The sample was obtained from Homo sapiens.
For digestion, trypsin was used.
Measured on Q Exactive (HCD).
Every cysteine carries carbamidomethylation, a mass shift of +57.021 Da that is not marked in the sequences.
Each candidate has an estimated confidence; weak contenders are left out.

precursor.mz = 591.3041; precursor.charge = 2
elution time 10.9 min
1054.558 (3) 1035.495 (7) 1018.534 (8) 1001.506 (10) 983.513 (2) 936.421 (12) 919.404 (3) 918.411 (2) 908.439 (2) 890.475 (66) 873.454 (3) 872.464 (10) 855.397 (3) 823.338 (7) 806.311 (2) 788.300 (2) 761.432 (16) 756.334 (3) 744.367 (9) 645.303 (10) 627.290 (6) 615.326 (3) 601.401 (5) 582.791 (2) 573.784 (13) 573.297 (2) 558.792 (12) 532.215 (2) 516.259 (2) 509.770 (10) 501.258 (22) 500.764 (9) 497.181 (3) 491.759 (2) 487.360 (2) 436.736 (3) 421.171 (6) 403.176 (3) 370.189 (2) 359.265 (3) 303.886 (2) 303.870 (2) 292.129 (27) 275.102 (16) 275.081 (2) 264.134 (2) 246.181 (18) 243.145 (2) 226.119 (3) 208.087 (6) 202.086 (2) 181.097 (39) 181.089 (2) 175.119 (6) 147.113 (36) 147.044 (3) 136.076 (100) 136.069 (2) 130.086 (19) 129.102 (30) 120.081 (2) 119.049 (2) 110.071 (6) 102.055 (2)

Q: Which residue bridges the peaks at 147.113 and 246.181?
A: Measured gap 99.068 versus residue mass 99.068: a match to valine (V).

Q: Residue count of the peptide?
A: 9 residues.

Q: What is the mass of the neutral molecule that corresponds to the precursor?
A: Using (m/z − 1.00728) × 2, the mass is 1180.594 Da.

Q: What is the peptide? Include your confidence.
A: YQECNKIVK (near certain)

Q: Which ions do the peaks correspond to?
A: [(147.113, "y1"), (246.181, "y2"), (359.265, "y3"), (487.360, "y4"), (601.401, "y5"), (761.432, "y6"), (890.475, "y7"), (1018.534, "y8"), (509.770, "y8^2"), (292.129, "b2"), (421.171, "b3"), (823.338, "b6"), (936.421, "b7"), (1035.495, "b8"), (129.102, "y1-H2O"), (130.086, "y1-NH3"), (872.464, "y7-H2O"), (873.454, "y7-NH3"), (436.736, "y7-H2O^2"), (1001.506, "y8-NH3"), (500.764, "y8-H2O^2"), (501.258, "y8-NH3^2"), (275.102, "b2-NH3"), (806.311, "b6-NH3"), (918.411, "b7-H2O"), (919.404, "b7-NH3"), (264.134, "a2"), (582.791, "prec-NH3^2"), (243.145, "internal NK"), (275.081, "internal CN"), (403.176, "internal CNK"), (516.259, "internal CNKI"), (532.215, "internal ECNK"), (102.055, "Imm-E"), (136.076, "Imm-Y")]